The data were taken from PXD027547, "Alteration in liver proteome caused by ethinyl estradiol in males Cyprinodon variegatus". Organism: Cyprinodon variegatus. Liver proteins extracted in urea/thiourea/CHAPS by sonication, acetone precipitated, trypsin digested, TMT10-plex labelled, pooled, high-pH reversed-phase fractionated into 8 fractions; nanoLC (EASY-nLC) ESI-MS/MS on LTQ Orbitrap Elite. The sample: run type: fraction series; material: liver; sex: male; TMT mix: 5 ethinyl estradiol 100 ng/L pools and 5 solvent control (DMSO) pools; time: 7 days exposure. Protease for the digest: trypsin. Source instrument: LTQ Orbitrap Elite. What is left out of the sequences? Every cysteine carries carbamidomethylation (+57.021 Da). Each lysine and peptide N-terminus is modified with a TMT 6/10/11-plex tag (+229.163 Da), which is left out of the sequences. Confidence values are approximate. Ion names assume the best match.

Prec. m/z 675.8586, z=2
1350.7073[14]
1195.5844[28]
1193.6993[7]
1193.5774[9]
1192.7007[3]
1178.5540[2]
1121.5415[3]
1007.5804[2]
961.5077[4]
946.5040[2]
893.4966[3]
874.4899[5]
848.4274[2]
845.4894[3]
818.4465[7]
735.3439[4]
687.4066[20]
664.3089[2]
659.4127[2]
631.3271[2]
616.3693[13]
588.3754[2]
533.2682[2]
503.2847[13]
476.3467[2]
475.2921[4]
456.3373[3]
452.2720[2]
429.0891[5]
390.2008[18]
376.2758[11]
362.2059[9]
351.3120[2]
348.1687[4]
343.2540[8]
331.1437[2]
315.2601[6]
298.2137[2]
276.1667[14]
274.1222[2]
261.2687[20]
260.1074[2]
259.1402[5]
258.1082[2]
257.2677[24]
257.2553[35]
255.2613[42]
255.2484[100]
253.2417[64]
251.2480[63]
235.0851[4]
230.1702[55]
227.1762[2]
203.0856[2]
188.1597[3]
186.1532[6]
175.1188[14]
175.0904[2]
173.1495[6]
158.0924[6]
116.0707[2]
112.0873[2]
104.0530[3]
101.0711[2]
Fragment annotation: 175.1188 is y1; 276.1667 is y2; 533.2682 is y4; 664.3089 is y5; 735.3439 is y6; 848.4274 is y7; 961.5077 is y8; 390.2008 is b1; 503.2847 is b2; 616.3693 is b3; 687.4066 is b4; 818.4465 is b5; 946.5040 is b6; 158.0924 is y1-NH3; 259.1402 is y2-NH3; 362.2059 is a1; 475.2921 is a2; 588.3754 is a3; 659.4127 is a4; 1350.7073 is parent; 298.2137 is LIA internal; 331.1437 is AMQ internal; 101.0711 is immonium Q; 104.0530 is immonium M; 112.0873 is immonium R-NH3; 230.1702 is cleaved tag
Top hit: CLIAMQETR, very high
Mods: only the fixed ones | Theoretical neutral mass: 1349.6998 Da | Precursor mass error: +2.1 ppm | Intensity explained: 31% | Backbone bonds with an ion: 8 of 8 | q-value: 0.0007 | Cleavage: one end was not made by the enzyme